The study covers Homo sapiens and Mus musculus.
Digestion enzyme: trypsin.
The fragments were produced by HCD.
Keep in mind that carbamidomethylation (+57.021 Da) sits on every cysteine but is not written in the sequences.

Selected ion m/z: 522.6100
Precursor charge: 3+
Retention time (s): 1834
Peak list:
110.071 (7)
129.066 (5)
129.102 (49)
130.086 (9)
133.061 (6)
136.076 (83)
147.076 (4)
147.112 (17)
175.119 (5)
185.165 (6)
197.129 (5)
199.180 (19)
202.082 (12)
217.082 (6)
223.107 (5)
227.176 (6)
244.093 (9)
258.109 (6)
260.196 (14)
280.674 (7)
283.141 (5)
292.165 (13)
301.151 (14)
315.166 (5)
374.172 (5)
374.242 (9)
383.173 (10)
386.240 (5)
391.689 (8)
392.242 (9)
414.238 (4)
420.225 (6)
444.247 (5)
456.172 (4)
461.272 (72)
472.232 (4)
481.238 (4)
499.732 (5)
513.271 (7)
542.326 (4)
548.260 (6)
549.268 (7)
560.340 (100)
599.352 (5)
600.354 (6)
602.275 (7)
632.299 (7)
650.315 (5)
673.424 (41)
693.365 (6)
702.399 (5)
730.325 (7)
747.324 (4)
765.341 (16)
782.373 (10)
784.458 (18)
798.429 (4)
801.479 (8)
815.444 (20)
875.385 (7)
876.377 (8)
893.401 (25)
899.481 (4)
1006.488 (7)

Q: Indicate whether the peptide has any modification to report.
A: No.

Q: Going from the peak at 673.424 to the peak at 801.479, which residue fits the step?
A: With a residue mass of 128.059, glutamine (Q) matches the gap of 128.055.

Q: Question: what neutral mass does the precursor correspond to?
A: Result 1564.808 Da; calc: (m/z − 1.00728) × 3.

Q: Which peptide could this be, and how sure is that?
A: YKQETDQLVSNLK
Estimated probability: 0.99

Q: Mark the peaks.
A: 147.112 y1 +K, 260.196 y2 +L, 374.242 y3 +N, 461.272 y4 +S, 560.340 y5 +V, 280.674 y5++, 673.424 y6 +L, 801.479 y7 +Q, 292.165 b2 +YK, 420.225 b3 +Q, 549.268 b4 +E, 650.315 b5 +T, 765.341 b6 +D, 383.173 b6++, 893.401 b7 +Q, 1006.488 b8 +L, 129.102 y1-H2O, 130.086 y1-NH3, 444.247 y4-NH3, 542.326 y5-H2O, 784.458 y7-NH3, 392.242 y7-H2O++, 899.481 y8-NH3, 693.365 y12-NH3++, 632.299 b5-H2O, 747.324 b6-H2O, 374.172 b6-H2O++, 875.385 b7-H2O, 876.377 b7-NH3, 202.082 int(SN), 217.082 int(TD), 244.093 int(DQ), 258.109 int(QE), 283.141 int(VSN-H2O), 301.151 int(VSN), 315.166 int(SNL), 136.076 imm. Y

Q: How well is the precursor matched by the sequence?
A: From the calculated m/z, 522.6105, an error of -1.0 ppm follows.